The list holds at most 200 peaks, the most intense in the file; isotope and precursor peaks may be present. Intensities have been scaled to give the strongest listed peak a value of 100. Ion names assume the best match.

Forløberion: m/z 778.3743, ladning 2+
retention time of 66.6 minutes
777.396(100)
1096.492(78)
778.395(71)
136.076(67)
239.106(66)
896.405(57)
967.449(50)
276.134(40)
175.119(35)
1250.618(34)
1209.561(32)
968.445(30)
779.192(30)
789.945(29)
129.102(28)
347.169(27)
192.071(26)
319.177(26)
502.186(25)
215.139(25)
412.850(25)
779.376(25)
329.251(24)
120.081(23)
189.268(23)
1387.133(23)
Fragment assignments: 175.119 y1 +R, 896.405 y8, 967.449 y9 +A, 1096.492 y10 +E, 1209.561 y11 +L, 276.134 b3 +FGA, 347.169 b4 +A, 319.177 a4, 120.081 imm(F), 968.445 y9 iso1
What it could be:
- FGAALEAFGESAETR (strong, 90%)
Modifications: none
Formula: C68H102N18O24
Calculated mass: 1554.7314 Da
Mass error: +1.7 ppm
Bond coverage: 6 of 14
Protein: Tubulin-specific chaperone D (TBCD, Q9BTW9)

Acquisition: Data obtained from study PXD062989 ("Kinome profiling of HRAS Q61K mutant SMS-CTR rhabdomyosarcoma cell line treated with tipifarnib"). organism=Homo sapiens. Cell lysates (1 mg protein) enriched on multiplexed kinase inhibitor beads, eluted, reduced/alkylated, trypsin digested, C18 desalted; 120-min nanoLC gradient on 25 cm EASY-Spray C18, Orbitrap Exploris 480 DDA HCD. Recorded for this sample: strain: SMS-CTR; material: rhabdomyosarcoma cell line; genotype: HRAS Q61K mutant; extract: multiplexed kinase inhibitor bead enrichment. Cleaved with trypsin. Fragmentation: HCD.